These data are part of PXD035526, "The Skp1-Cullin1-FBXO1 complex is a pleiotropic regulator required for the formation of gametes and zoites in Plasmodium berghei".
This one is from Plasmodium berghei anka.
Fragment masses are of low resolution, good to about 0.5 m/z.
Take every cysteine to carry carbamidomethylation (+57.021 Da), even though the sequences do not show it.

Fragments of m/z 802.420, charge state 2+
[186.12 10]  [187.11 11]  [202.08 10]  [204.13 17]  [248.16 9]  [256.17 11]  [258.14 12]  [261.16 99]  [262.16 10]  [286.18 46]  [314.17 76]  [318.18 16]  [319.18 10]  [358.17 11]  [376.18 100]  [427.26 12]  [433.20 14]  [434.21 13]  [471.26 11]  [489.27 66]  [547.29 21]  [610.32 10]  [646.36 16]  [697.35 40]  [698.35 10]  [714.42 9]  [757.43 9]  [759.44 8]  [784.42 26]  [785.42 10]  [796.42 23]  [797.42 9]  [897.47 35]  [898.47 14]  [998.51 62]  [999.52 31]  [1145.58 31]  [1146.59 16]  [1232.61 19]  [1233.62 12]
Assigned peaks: no assignments
Best candidate: unknown
Measured neutral mass: 1602.825 Da